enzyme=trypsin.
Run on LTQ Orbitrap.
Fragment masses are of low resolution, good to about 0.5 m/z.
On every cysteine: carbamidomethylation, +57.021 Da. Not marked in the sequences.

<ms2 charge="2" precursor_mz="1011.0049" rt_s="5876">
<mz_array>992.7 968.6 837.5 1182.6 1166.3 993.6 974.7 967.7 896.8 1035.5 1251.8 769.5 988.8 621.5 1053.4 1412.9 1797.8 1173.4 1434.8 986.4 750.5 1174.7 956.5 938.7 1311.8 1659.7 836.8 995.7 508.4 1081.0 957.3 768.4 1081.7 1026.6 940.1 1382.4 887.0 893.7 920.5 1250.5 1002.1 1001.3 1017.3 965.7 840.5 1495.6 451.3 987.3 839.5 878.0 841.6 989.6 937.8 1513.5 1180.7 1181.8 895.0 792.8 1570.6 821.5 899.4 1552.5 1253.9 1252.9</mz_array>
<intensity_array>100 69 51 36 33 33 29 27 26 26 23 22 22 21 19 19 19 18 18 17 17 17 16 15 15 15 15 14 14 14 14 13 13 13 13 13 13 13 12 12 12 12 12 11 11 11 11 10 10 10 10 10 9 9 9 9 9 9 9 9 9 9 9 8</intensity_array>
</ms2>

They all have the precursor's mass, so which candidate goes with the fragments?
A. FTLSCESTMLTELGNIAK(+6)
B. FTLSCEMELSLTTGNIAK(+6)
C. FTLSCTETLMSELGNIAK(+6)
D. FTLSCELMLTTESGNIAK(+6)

Choose C, FTLSCTETLMSELGNIAK(+6). Series b and y, matched ions: 11 for A, 10 for B, 19 for C and 9 for D.

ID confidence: 0.99
Ions assigned: 451.3 (y4) | 508.4 (y5) | 621.5 (y6) | 750.5 (y7) | 821.5 (b7-18 or y15-18(2+)) | 837.5 (y8) | 839.5 (b7) | 887.0 (y16(2+)) | 937.8 (y17(2+)) | 968.6 (y9) | 1002.1 (precursor-18(2+)) | 1035.5 (b9-18) | 1053.4 (b9) | 1081.7 (y10) | 1182.6 (y11) | 1311.8 (y12) | 1412.9 (y13) | 1570.6 (b14) | 1659.7 (y15) | 1797.8 (b16)